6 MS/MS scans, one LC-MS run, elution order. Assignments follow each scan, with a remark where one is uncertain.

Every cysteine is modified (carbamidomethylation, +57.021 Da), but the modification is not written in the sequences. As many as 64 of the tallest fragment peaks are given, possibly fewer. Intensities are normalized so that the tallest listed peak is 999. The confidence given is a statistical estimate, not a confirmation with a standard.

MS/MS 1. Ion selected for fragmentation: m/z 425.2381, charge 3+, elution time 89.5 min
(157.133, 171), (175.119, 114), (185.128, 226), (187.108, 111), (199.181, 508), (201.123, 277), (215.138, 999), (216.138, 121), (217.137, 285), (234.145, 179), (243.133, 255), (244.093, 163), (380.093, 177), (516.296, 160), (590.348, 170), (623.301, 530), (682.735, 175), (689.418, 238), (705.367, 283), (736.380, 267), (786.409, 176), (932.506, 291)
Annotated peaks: no ion series assigned
Likeliest peptide: no peptide assigned

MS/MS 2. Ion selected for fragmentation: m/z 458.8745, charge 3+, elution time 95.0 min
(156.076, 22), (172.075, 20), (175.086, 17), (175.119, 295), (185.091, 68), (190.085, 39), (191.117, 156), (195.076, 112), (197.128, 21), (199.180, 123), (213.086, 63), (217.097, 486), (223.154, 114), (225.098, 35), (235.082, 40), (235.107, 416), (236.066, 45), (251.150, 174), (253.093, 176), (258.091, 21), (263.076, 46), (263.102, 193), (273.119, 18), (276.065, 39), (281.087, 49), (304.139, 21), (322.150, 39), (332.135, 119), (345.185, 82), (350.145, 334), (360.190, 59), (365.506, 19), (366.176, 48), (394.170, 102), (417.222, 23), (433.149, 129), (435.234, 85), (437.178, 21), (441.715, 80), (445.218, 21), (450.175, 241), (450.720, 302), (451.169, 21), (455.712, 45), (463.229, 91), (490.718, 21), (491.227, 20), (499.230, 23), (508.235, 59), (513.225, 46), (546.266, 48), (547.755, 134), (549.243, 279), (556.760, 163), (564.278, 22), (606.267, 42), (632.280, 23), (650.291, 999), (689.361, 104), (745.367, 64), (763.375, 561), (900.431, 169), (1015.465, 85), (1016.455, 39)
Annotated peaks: no ion series assigned
Likeliest peptide: no confident match

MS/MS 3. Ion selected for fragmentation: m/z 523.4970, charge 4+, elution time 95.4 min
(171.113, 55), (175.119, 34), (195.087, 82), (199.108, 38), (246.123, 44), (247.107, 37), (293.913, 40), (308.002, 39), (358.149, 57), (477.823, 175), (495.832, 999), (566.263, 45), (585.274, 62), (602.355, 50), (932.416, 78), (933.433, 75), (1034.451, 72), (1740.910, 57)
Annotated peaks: no ion series assigned
Likeliest peptide: unknown

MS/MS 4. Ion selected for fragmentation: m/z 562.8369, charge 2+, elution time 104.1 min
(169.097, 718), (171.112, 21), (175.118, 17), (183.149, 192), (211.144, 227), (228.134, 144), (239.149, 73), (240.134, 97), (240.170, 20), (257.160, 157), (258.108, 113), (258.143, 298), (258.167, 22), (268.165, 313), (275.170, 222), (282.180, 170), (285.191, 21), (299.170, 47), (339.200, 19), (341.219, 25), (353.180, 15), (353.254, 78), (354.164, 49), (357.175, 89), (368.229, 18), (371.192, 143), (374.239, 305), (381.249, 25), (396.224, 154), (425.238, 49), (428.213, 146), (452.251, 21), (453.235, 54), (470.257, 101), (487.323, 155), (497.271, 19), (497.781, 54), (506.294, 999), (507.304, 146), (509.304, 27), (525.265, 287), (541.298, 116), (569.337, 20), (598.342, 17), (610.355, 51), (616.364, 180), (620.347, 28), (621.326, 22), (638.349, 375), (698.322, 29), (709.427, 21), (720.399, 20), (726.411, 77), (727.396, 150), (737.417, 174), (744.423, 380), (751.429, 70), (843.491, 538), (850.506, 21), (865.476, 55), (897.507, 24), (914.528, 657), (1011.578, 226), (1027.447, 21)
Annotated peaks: no ion series assigned
Likeliest peptide: unidentified

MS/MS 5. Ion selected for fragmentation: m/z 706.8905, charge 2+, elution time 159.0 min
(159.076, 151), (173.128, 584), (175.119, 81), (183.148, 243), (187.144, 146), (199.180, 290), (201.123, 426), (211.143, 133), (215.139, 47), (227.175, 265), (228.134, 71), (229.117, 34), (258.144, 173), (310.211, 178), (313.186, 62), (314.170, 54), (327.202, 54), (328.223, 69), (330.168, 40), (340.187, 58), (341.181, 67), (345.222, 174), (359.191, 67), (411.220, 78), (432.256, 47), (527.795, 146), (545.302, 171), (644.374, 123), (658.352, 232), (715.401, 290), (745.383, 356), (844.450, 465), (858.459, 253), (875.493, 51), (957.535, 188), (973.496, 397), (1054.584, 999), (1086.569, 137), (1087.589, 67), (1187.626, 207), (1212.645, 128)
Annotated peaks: no ion series assigned
Likeliest peptide: none found

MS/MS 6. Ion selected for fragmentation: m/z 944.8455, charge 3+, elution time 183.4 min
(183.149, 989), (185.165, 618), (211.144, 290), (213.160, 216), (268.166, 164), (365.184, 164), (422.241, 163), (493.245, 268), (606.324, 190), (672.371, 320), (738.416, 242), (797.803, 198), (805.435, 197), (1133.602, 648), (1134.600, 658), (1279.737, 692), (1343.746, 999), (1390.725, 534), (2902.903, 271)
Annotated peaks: no ion series assigned
Likeliest peptide: not identified

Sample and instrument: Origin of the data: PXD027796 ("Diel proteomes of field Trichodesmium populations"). Hand-picked colonies rinsed in filtered seawater, collected on 0.2 µm filters and flash frozen; SDS protein extraction, tube-gel trypsin digestion; 4 h C18 nanoLC gradient on a Q Exactive HF, MS1 m/z 380-1280, data-dependent acquisition. The digest was prepared with trypsin. The data come from Q Exactive HF.